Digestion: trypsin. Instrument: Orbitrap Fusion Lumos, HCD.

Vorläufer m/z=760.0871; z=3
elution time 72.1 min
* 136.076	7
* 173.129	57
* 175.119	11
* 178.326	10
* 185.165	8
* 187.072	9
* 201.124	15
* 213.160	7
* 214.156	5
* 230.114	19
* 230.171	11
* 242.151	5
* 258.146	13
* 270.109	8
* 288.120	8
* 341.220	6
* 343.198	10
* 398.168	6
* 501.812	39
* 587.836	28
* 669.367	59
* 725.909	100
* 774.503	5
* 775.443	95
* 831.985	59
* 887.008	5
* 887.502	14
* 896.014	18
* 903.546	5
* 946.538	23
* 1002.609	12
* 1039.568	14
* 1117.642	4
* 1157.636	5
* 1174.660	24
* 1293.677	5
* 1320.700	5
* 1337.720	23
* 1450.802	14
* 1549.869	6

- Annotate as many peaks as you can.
  175.119 y1 +R; 774.503 y4 +ELK(tmt); 903.546 y5 +E; 1002.609 y6 +V; 501.812 y6 2+; 1117.642 y7 +D; 1174.660 y8 +G; 587.836 y8 2+; 1337.720 y9 +Y; 669.367 y9 2+; 1450.802 y10 +L; 725.909 y10 2+; 1549.869 y11 +V; 775.443 y11 2+; 831.985 y12 2+ +L; 896.014 y13 2+ +Q; 946.538 y14 2+ +T; 1039.568 y16 2+ +GE; 201.124 b2 +SL; 258.146 b3 +G; 1157.636 y8-NH3; 1320.700 y9-NH3; 887.008 y13-H2O 2+; 887.502 y13-NH3 2+; 173.129 a2; 185.165 int LV-CO; 187.072 int GE; 213.160 int LV; 214.156 int QL-CO; 230.114 int TQ; 242.151 int QL; 270.109 int GET-H2O; 288.120 int GET; 341.220 int QLV; 343.198 int TQL; 136.076 imm(Y); 230.171 tag ion

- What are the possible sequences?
  1. SLGETQLVLYGDVEELK(tmt)R [99%]

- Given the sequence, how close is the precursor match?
  Theory gives m/z 760.0879; the error is then -1.1 ppm.